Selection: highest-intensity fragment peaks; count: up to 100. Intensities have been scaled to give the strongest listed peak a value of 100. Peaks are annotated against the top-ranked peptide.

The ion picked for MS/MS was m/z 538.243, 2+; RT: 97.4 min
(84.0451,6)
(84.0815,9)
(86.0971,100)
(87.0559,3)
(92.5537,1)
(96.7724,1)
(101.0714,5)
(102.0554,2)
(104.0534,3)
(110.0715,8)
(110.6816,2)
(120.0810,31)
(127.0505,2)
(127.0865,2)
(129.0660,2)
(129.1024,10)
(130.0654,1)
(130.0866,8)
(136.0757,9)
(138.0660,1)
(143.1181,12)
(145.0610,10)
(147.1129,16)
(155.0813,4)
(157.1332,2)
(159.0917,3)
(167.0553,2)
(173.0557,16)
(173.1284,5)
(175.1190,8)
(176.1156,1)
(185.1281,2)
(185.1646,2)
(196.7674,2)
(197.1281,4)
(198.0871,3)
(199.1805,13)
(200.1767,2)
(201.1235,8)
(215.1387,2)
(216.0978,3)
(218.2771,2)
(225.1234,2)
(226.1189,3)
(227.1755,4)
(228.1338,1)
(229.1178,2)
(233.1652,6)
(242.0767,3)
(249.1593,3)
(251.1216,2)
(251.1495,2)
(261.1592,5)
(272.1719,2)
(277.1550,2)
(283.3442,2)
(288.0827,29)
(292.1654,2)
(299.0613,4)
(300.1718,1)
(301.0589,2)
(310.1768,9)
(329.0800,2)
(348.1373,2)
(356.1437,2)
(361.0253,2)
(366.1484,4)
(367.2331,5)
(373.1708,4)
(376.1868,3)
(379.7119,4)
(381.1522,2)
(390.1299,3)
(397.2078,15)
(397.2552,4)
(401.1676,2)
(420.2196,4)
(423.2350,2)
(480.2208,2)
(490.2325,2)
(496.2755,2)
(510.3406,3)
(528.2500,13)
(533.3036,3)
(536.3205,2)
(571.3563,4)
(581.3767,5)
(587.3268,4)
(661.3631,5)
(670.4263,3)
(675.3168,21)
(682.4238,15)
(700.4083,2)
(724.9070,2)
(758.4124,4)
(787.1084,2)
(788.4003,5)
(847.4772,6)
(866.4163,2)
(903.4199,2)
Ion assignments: y1 +K (147.11), y2 +Y (310.18), y3 +S (397.21), y4 +M (528.25), y5 +F (675.32), y6 +L (788.40), y7 +D (903.42), b2 +DG (173.06), b3 +D (288.08), b4 +L (401.17), y1-H2O (129.10), y1-NH3 (130.09), y2-H2O (292.17), a2 (145.06), a4 (373.17), int DL-CO (201.12), int DL (229.12), int LF-CO (233.17), int LF (261.16), int FMS-H2O (348.14), int FMS (366.15), int DLF (376.19), K-NH3 immonium (84.08), L/I immonium (86.10), M immonium (104.05), F immonium (120.08), Y immonium (136.08)
Candidates, best first: {"DGDLFMSYK": 0.99}
PTMs: none; Explained intensity: 59%; Bond coverage: 7 of 8; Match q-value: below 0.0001; Source protein: Cytosolic purine 5'-nucleotidase (nt5c2a, A0A8C4E6V9); Location: 215-223; Neutral mass: 1074.471 Da

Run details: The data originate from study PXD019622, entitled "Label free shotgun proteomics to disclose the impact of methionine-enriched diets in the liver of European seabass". Origin (species): Dicentrarchus labrax. Experimental condition: material: liver; time: 85 days of feeding. The digestion used trypsin. What were the spectra measured on? Q Exactive.